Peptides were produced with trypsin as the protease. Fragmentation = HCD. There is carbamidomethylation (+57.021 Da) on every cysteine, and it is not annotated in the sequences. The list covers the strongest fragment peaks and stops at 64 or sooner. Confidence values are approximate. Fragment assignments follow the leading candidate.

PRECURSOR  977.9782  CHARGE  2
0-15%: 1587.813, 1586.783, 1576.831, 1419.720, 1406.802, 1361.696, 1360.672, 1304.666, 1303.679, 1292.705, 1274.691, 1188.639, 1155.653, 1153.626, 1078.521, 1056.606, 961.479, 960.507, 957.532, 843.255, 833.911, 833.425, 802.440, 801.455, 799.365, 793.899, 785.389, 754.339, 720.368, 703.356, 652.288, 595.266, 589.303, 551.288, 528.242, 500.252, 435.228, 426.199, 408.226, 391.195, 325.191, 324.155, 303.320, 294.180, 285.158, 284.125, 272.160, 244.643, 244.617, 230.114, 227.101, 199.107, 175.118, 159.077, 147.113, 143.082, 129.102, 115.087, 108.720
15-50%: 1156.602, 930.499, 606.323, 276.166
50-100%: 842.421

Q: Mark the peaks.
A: a2 at 115.087; y1-18 at 129.102; b2 at 143.082; y1 at 147.113; internal-PT at 199.107; internal-EP at 227.101; internal-PEG at 284.125; y2 at 294.180; internal-EPP at 324.155; y3-17 at 391.195; y3 at 408.226; internal-PPEGF at 528.242; y5-17 at 589.303; b6 at 595.266; y5 at 606.323; b7 at 652.288; y6 at 720.368; y14-17^2 at 785.389; y14^2 at 793.899; b8 at 799.365; y15-18^2 at 833.425; y15-17^2 at 833.911; y15^2 at 842.421; y8 at 930.499; y10 at 1156.602; y11 at 1303.679; y12 at 1360.672; y14 at 1586.783

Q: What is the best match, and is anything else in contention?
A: AAEPPEGFPEPLNPTNFK (0.99)

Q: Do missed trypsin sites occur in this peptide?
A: Missed cleavages: none.